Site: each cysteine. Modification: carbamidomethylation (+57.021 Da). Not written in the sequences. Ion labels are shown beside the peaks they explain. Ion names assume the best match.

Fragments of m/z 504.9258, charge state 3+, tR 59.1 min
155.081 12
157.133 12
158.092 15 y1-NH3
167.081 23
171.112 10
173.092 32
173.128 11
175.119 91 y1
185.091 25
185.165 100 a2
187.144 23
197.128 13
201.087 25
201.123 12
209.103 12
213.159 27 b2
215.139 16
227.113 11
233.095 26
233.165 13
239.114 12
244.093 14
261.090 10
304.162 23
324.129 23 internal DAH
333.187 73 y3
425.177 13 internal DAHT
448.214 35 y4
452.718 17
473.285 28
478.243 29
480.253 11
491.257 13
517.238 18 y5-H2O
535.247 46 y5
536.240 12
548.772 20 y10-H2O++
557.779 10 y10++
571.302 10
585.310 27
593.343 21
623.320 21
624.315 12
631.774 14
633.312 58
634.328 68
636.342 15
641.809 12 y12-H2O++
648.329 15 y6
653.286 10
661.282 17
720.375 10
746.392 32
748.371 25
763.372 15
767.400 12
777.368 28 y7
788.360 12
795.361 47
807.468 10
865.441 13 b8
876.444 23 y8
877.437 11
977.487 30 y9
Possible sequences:
1. LVDAHTVELSDGTR (secure)
Chemical formula: C63H105N19O24; Intensity explained: 40%; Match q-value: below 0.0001; Protein match: Glutathione reductase (gor, Q5LTT4); Location: 117-130; Taxon: Ruegeria pomeroyi

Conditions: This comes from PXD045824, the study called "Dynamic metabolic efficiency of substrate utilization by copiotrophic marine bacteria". Organisms in this study: Alteromonas macleodii and Ruegeria pomeroyi DSS-3. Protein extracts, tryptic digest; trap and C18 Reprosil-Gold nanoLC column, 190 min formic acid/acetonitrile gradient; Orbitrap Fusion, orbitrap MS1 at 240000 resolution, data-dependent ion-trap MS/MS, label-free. Sample details: strain: DSS-3; material: cells; medium: acetate. Enzymatic digestion was performed using trypsin. The measurements were made on Orbitrap Fusion.